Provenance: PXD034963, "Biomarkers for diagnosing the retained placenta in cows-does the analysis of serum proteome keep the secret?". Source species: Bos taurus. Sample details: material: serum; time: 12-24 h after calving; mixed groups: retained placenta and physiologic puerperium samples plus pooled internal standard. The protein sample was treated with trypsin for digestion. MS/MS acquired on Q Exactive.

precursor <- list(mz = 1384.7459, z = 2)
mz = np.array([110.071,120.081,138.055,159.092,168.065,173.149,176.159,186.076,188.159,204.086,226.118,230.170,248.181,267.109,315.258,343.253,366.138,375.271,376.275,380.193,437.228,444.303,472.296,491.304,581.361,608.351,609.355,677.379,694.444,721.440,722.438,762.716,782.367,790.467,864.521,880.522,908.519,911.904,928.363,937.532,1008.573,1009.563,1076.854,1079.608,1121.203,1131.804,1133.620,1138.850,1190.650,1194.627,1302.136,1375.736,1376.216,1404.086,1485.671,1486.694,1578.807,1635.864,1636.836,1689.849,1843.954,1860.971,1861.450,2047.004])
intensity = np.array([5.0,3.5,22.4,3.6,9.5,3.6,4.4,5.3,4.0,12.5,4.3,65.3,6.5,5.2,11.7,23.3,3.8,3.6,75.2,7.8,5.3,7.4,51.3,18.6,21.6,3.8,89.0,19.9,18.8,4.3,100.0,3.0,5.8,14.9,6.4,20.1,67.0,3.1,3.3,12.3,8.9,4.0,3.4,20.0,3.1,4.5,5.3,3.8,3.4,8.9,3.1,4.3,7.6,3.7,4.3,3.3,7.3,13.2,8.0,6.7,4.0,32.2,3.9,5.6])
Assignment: [TMT6plex]-IEHLWPQGPSTVDAAFLWDK[TMT6plex]
Confidence in the match: 0.99
Precursor mass error: +1.2 ppm
Bonds covered: 15 of 19
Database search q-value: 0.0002
Organism: Bos taurus
Measured neutral mass: 2767.477 Da
Fragment ions: 376.275 y1 | 491.304 y2 | 677.379 y3 | 790.467 y4 | 937.532 y5 | 1008.573 y6 | 1079.608 y7 | 1194.627 y8 | 1635.864 y13 | 1860.971 y15 | 343.253 b1 | 472.296 b2 | 609.355 b3 | 722.438 b4 | 908.519 b5 | 1133.620 b7 | 1190.650 b8 | 1843.954 y15-NH3 | 315.258 a1 | 444.303 a2 | 581.361 a3 | 694.444 a4 | 880.522 a5 | 1375.736 p-H2O^2 | 1376.216 p-NH3^2 | 226.118 internal PQ | 267.109 internal EH | 380.193 internal EHL | 437.228 internal HLW | 110.071 immonium H | 120.081 immonium F | 159.092 immonium W | 230.170 whole tag